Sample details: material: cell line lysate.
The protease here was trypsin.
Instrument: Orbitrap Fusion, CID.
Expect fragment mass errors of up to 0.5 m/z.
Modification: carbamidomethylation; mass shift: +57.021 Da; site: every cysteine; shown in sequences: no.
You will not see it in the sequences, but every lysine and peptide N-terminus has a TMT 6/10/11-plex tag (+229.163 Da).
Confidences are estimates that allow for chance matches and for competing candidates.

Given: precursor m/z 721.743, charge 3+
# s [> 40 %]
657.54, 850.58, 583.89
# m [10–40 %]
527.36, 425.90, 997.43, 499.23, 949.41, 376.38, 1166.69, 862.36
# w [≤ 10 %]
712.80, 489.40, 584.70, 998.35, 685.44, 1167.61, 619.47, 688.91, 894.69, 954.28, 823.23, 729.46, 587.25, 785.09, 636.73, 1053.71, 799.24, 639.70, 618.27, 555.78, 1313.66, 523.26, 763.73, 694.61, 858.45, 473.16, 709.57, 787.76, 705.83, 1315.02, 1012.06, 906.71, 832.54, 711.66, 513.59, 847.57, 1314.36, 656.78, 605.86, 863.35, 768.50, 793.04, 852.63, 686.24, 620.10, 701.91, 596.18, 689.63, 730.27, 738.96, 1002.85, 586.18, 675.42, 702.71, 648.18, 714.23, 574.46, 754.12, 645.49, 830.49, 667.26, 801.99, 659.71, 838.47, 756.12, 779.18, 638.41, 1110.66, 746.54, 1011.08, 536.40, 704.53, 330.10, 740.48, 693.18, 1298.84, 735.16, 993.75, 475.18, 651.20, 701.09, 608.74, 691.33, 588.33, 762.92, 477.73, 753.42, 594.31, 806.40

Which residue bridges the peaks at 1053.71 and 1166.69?
It works out to 112.98, which fits leucine or isoleucine (L/I) (residue mass 113.08).

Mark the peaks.
ion	m/z
y1 +K	376.38
y2 +F	523.26
y3 +D	638.41
y5 +PD	850.58
y5 2+	425.90
y6 +F	997.43
y6 2+	499.23
y7 +I	1110.66
b5	729.46
b8 +PQV	1053.71
b8 2+	527.36
b9 +I	1166.69
b9 2+	583.89
b10 2+ +F	657.54
b5 isotope	730.27
y6 isotope	998.35
b9 isotope	1167.61

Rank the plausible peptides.
  LDISAPQVIFPDDFK (0.99)

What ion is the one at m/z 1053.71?
At m/z 1053.71: b8, corresponding to the first 8 residues (LDISAPQV), charge 1+.